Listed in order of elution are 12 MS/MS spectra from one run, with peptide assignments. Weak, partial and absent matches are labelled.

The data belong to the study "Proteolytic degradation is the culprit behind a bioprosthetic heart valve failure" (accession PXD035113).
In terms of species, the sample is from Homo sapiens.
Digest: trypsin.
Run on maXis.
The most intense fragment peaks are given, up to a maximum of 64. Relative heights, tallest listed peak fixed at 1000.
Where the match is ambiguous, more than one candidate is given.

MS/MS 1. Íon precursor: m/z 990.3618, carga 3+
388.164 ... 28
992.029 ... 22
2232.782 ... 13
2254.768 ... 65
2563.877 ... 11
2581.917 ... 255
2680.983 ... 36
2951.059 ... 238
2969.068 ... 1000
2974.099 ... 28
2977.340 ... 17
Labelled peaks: y19 at 2254.768, y22 at 2581.917, y23 at 2680.983, b3 at 388.164, y22-H2O at 2563.877, parent at 2969.068
Assignment: QC[Carbamidomethyl]VPTEPC[Carbamidomethyl]EDAEDDC[Carbamidomethyl]GNDFQC[Carbamidomethyl]STGR, carrying a sodium ion in place of a proton (+21.982 Da) at an undetermined site
Estimated probability: 0.40
Also possible: another sequence or form (0.60)

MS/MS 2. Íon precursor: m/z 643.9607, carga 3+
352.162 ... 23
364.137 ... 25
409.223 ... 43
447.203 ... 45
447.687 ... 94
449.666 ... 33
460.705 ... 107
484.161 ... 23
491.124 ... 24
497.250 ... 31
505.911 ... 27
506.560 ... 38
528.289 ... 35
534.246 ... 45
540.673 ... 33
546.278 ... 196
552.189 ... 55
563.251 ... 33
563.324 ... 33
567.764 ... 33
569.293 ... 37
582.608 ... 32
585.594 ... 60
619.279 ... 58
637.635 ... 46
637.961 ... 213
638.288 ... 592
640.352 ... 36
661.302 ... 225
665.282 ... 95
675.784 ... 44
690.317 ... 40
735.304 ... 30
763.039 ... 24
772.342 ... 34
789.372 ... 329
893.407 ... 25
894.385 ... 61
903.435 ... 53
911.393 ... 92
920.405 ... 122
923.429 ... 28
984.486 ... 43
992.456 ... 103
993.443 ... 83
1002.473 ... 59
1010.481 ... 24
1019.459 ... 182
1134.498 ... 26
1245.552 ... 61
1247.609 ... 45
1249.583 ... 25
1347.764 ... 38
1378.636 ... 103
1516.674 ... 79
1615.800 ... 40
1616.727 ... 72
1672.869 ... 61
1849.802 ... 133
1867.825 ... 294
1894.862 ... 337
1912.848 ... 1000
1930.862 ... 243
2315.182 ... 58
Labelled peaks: y3 at 409.223, y4 at 546.278, y5 at 661.302, y6 at 789.372, y7 at 920.405, y7^2 at 460.705, y8 at 1019.459, y9 at 1134.498, y9^2 at 567.764, y11 at 1378.636, y13 at 1616.727, b7 at 911.393, b8 at 1010.481, y6-NH3 at 772.342, b4-H2O at 534.246, b5-H2O at 665.282, b7-H2O at 893.407, b7-NH3 at 894.385, b7-H2O^2 at 447.203, b7-NH3^2 at 447.687, b8-H2O at 992.456, b8-NH3 at 993.443, parent-H2O^3 at 637.961, parent-NH3^3 at 638.288
Assignment: [Carbamidomethyl]-QQTHMLDVMQDHFSR
Estimated probability: 0.50
Also possible: QQTH[Carbamidomethyl]MLDVMQDHFSR (0.15); another sequence or form (0.35)
The site of the modification is ambiguous.

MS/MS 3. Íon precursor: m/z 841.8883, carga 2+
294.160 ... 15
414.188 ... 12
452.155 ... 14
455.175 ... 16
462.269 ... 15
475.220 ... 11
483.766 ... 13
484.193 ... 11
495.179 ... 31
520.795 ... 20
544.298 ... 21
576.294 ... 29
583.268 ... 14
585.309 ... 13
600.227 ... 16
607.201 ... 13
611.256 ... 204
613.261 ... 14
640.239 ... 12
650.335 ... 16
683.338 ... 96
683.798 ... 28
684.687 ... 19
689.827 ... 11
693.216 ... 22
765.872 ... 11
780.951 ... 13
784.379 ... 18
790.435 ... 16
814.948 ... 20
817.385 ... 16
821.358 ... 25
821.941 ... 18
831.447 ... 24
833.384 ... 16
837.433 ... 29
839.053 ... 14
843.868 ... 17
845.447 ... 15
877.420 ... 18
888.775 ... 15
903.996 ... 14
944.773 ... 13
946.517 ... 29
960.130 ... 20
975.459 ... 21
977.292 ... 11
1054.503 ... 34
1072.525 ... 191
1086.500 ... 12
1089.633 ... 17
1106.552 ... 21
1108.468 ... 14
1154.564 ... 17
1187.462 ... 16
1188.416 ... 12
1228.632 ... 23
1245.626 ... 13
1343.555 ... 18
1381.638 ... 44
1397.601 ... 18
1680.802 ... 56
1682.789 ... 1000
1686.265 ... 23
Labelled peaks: y6 at 576.294, y10 at 975.459, y11 at 1072.525, y13 at 1228.632, y14^2 at 683.338, y15^2 at 784.379, b3 at 455.175, b5 at 611.256, y11-H2O at 1054.503, y12-NH3 at 1154.564, a5 at 583.268, parent-NH3^2 at 833.384
Assignment: DW[Oxidation]HGVPGQVDAAMAGR
Estimated probability: 0.40
Also possible: another sequence or form (0.60)

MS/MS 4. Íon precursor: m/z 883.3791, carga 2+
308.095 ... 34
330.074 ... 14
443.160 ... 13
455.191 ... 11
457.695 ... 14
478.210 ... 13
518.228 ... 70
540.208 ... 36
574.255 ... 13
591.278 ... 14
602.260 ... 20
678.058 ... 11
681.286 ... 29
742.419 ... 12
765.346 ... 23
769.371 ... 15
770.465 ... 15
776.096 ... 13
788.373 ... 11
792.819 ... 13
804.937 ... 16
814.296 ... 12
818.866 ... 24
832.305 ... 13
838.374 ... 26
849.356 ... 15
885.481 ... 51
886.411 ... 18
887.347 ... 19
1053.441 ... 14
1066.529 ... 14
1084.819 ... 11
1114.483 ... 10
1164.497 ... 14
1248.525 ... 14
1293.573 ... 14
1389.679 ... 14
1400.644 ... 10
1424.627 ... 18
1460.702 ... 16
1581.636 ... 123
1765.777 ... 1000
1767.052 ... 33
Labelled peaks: y2 at 330.074, y3 at 443.160, y4 at 540.208, y6 at 832.305, y9 at 1164.497, y12 at 1581.636, b5 at 602.260, y6-H2O at 814.296, b7-H2O at 769.371
Assignment: AIC[Carbamidomethyl]QEGKFEYPIC[Carbamidomethyl]E with a sodium ion in place of a proton (+21.982 Da); the site is not settled
Estimated probability: 0.40
Also possible: another sequence or form (0.60)

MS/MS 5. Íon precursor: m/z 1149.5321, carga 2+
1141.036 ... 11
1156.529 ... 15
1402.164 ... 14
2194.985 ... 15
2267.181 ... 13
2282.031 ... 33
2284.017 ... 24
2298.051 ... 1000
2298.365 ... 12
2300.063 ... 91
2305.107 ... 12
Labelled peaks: none
Assignment: no peptide assigned

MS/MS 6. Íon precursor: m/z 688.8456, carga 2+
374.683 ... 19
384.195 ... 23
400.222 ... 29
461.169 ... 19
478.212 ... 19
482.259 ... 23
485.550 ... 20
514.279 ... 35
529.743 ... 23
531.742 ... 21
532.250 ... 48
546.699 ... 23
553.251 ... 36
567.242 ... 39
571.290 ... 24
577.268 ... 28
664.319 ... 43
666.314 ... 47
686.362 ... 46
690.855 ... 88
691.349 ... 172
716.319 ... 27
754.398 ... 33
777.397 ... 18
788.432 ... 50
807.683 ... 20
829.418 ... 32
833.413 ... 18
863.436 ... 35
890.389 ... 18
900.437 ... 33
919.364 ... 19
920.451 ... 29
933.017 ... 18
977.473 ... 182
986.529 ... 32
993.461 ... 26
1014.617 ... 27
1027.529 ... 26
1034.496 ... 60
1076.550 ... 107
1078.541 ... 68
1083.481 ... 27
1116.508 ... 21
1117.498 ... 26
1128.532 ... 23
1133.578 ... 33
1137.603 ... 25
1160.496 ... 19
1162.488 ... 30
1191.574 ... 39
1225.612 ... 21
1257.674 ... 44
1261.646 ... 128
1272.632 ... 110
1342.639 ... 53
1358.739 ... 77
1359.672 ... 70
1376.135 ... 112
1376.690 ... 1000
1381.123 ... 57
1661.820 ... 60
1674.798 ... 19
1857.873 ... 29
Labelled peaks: y4 at 482.259, y7 at 863.436, y8 at 977.473, y9 at 1076.550, y10 at 1261.646, b3 at 400.222, b6^2 at 374.683, parent at 1376.690
Assignment: DK[Carbamidomethyl]VNSFFSTFK
Estimated probability: 0.15
Also possible: [Carbamidomethyl]-DKVNSFFSTFK (0.10); D[Carbamidomethyl]KVNSFFSTFK (0.05); another sequence or form (0.70)
The site of the modification is ambiguous.

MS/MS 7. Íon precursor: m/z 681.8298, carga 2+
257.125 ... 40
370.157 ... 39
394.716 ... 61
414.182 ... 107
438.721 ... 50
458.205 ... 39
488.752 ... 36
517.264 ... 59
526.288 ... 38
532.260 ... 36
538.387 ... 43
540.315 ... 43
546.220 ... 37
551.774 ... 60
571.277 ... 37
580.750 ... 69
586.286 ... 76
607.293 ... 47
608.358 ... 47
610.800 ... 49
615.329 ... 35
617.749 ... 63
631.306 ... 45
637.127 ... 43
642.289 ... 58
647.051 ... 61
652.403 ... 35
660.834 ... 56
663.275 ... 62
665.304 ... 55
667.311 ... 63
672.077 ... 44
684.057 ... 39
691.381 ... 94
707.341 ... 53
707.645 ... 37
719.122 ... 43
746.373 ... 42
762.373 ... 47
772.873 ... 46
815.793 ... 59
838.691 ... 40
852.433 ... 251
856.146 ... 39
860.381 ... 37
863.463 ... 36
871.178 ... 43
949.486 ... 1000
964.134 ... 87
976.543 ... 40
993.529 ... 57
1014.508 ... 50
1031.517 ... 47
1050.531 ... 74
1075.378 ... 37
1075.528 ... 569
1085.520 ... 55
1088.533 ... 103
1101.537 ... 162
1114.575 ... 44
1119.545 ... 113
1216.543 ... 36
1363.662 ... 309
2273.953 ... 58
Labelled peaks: y5 at 642.289, y7 at 852.433, y8 at 949.486, y9 at 1050.531, y10 at 1119.545, b4 at 414.182, b11 at 1216.543, y9-NH3^2 at 517.264, y10-H2O at 1101.537, y10-NH3^2 at 551.774, int PIC[Carbamidomethyl]S at 458.205
Assignment: GWS[Dehydrated]TPPIC[Carbamidomethyl]SFTK
Estimated probability: 0.75
Also possible: GWST[Dehydrated]PPIC[Carbamidomethyl]SFTK (0.10)
The site of the modification is ambiguous.
From protein: Complement factor H-related protein 5 (CFHR5, Q9BXR6)

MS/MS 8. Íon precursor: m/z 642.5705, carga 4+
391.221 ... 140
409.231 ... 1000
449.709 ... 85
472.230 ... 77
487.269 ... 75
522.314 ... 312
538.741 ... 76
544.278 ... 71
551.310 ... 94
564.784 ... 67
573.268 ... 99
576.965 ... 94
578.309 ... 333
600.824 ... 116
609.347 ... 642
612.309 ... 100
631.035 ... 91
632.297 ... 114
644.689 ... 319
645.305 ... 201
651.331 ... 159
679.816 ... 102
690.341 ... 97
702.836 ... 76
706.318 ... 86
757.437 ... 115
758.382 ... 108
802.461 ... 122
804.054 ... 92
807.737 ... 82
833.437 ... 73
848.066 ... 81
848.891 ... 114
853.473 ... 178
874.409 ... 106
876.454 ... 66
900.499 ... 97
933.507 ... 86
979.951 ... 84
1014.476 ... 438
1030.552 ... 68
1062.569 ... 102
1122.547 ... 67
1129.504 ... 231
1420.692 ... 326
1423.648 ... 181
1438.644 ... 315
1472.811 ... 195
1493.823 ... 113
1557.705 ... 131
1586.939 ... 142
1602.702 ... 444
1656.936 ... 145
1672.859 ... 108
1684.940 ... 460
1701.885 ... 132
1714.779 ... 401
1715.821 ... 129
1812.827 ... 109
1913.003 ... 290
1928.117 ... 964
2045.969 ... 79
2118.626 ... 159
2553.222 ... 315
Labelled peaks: y3 at 409.231, y4 at 522.314, y5 at 609.347, y7 at 853.473, y18^3 at 758.382, b11 at 1438.644, b13 at 1714.779, b15^2 at 979.951, b16 at 2045.969, y3-H2O at 391.221, b13-H2O^2 at 848.891, b16-H2O^2 at 1014.476
Assignment: FFTREP[Oxidation]QDTYHYLPFSLPHR
Estimated probability: 0.20
Also possible: FFTREPQDTYH[Oxidation]YLPFSLPHR (0.10); another sequence or form (0.70)
The site of the modification is ambiguous.

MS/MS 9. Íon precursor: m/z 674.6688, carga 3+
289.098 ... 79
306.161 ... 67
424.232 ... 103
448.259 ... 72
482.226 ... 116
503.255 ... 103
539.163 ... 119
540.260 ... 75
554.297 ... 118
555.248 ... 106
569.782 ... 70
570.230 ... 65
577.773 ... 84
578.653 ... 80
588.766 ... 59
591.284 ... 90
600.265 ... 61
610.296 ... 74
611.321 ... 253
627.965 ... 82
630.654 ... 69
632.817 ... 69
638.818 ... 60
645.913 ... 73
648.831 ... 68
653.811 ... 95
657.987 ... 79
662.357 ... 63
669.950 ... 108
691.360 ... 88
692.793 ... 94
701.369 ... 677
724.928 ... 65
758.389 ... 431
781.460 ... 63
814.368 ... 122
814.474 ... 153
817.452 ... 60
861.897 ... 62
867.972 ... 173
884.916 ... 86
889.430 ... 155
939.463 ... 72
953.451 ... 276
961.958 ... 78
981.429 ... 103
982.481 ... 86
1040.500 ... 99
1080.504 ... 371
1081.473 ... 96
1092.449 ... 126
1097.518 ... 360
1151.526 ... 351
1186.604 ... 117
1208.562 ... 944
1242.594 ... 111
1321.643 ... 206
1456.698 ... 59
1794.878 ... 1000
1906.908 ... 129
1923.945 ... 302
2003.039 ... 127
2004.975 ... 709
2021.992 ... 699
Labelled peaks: y4 at 554.297, y5 at 701.369, b9 at 1080.504, b10 at 1208.562, b11 at 1321.643
Assignment: [Carbamidomethyl]-VQEAHLTEDQIFYFPK
Estimated probability: 0.15
Also possible: VQEAH[Carbamidomethyl]LTEDQIFYFPK (0.10); another sequence or form (0.75)
The site of the modification is ambiguous.

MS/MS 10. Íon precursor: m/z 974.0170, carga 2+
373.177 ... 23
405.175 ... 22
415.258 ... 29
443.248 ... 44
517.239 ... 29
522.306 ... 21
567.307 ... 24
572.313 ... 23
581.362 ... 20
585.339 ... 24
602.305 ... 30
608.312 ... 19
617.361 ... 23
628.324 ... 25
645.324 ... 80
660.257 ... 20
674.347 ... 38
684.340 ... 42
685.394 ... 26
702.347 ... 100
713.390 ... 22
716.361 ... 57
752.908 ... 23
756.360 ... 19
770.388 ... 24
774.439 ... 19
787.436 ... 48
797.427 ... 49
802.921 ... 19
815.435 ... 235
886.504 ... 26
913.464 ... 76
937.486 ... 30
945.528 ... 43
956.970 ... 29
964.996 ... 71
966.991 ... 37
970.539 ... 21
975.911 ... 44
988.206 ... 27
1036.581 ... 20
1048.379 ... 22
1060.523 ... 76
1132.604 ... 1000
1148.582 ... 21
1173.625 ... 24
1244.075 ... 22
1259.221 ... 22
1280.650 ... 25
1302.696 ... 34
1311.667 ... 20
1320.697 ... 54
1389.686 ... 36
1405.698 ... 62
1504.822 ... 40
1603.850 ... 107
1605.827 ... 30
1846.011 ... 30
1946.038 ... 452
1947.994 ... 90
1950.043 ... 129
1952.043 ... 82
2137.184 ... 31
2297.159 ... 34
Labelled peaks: y4 at 522.306, y10 at 1132.604, y12 at 1302.696, y13^2 at 752.908, y14 at 1603.850, b4 at 443.248, b5 at 645.324, b6 at 702.347, b7 at 815.435, b6-H2O at 684.340, b7-H2O at 797.427, a4 at 415.258, a6 at 674.347, a7 at 787.436, parent-H2O^2 at 964.996
Assignment: ITEVW[Oxidation]GIPSPIDTVFTR
Estimated probability: 0.40
Also possible: another sequence or form (0.60)

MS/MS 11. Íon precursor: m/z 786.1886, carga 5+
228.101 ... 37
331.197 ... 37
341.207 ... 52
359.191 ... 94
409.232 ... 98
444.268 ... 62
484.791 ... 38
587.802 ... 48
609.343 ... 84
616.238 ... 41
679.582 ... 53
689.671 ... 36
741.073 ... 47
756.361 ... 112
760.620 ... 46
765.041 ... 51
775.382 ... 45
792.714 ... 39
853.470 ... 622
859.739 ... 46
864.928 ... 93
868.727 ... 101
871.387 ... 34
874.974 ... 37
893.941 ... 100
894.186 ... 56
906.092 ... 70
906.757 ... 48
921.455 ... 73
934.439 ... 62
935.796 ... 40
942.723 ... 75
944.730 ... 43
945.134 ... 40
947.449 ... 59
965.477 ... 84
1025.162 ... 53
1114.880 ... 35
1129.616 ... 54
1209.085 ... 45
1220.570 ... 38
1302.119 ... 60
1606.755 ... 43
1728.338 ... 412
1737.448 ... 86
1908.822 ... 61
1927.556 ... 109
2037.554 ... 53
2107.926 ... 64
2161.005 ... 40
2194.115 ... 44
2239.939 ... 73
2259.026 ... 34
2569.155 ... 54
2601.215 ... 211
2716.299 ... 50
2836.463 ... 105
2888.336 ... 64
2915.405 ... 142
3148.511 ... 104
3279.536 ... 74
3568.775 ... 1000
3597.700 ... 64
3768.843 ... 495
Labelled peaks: y3 at 409.232, y5 at 609.343, y7 at 853.470, y9 at 1129.616, y27^2 at 1728.338, y28 at 3568.775, y30 at 3768.843, b4 at 359.191, b11 at 1220.570, b3-H2O at 228.101, b30-H2O at 3597.700, a4 at 331.197
Assignment: ASSIIDELFQ[Deamidated]DRFFTREPQDTYHYLPFSLPHR
Estimated probability: 0.65
Also possible: ASSIIDELFQDRFFTREPQ[Deamidated]DTYHYLPFSLPHR (0.10); another sequence or form (0.25)
The site of the modification is ambiguous.

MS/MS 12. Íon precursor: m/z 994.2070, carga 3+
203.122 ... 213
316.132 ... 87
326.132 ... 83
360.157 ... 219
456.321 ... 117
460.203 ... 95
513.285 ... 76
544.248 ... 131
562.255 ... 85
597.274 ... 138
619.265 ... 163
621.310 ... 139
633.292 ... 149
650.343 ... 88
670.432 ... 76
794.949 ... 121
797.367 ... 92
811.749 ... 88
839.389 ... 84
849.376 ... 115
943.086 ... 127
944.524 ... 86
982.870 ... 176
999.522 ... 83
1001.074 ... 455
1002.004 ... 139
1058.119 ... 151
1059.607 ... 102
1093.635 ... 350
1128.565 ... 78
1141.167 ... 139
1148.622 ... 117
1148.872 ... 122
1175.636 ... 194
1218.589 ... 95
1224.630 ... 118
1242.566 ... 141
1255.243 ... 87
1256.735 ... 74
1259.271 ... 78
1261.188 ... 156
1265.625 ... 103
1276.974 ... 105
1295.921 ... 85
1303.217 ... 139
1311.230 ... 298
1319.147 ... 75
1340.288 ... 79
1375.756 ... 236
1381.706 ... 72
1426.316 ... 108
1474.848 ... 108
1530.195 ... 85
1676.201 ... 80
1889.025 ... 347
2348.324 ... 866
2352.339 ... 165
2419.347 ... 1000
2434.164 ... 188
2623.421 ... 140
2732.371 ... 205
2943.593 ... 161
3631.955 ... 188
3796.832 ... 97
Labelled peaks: y4 at 456.321, y9 at 1059.607, y16^2 at 944.524, y17^2 at 1001.074, y20 at 2348.324, y21 at 2419.347, y23^2 at 1311.230, y24^2 at 1375.756, b3 at 360.157, b5 at 562.255, b6 at 633.292, b5-H2O at 544.248, b8-H2O at 849.376, a2 at 203.122
Assignment: MVETTAYALLTSLNLK[Carbamidomethyl]DINYVNPVIK
Estimated probability: 0.20
Also possible: MVETTAYALLTSLNLKD[Carbamidomethyl]INYVNPVIK (0.15); another sequence or form (0.65)
The site of the modification is ambiguous.